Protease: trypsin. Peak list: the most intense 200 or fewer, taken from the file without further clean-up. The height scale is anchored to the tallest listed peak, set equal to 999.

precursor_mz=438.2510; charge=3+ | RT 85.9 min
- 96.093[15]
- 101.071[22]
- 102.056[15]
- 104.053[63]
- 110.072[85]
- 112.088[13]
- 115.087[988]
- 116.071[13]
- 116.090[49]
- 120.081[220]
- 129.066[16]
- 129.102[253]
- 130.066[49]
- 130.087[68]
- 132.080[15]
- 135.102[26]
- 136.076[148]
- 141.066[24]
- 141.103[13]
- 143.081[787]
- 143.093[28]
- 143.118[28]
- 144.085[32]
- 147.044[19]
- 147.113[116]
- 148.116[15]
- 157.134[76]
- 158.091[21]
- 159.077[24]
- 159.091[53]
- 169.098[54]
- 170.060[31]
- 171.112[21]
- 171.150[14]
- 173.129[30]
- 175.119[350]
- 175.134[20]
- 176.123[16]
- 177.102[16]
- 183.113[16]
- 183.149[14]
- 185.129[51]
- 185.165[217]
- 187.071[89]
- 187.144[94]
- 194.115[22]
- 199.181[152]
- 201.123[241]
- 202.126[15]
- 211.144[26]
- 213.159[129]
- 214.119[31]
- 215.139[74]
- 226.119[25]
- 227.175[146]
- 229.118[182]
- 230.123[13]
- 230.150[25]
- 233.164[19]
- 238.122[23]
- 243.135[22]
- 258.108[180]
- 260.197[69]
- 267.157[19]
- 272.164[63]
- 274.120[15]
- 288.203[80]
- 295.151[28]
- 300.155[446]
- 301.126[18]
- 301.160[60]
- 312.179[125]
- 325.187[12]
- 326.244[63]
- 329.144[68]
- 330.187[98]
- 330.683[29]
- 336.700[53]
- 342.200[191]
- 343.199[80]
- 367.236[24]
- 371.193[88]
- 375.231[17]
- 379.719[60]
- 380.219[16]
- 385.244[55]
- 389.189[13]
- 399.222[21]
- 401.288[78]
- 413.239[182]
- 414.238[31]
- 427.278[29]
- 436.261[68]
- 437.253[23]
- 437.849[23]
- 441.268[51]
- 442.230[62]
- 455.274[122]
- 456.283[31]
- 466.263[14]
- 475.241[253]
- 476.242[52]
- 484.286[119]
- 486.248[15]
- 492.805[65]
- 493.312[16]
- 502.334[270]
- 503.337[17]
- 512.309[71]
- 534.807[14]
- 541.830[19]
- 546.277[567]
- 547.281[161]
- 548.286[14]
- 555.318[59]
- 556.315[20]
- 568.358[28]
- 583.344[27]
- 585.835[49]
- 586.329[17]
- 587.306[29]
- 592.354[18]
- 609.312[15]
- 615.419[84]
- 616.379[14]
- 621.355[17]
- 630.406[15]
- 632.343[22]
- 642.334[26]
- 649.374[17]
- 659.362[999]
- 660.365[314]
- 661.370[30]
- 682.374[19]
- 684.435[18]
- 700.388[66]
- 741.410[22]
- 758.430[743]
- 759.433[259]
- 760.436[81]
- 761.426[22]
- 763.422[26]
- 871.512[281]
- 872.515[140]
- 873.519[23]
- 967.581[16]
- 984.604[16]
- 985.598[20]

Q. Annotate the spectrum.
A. 175.119 is y1, 312.179 is y2, 475.241 is y3, 238.122 is y3²⁺, 546.277 is y4, 659.362 is y5, 330.187 is y5²⁺, 758.430 is y6, 379.719 is y6²⁺, 871.512 is y7, 436.261 is y7²⁺, 984.604 is y8, 492.805 is y8²⁺, 585.835 is y10²⁺, 621.355 is y11²⁺, 143.081 is b2, 214.119 is b3, 329.144 is b4, 442.230 is b5, 555.318 is b6, 158.091 is y1-NH3, 295.151 is y2-NH3, 642.334 is y5-NH3, 741.410 is y6-NH3, 484.286 is y8-NH3²⁺, 115.087 is a2, 414.238 is a5, 157.134 is internal LA-CO, 159.077 is internal AD-CO, 185.129 is internal LA, 185.165 is internal LV-CO, 187.071 is internal AD, 199.181 is internal LL-CO, 201.123 is internal DL-CO, 213.159 is internal LV, 227.175 is internal LL, 229.118 is internal DL, 258.108 is internal AAD, 300.155 is internal ADL, 326.244 is internal LLV, 342.200 is internal DLL, 371.193 is internal AADL, 413.239 is internal ADLL, 441.268 is internal DLLV, 110.072 is immonium H, 112.088 is immonium R-NH3, 136.076 is immonium Y, 116.090 is a2+i, 144.085 is b2+i, 176.123 is y1+i, 202.126 is internal DL-CO+i, 230.123 is internal DL+i, 301.160 is internal ADL+i, 380.219 is y6²⁺+i, 476.242 is y3+i, 547.281 is y4+i, 548.286 is y4+2i, 660.365 is y5+i, 661.370 is y5+2i, 759.433 is y6+i, 760.436 is y6+2i, 872.515 is y7+i, 873.519 is y7+2i

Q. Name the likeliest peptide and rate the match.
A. AAADLLVLAYHR - 99%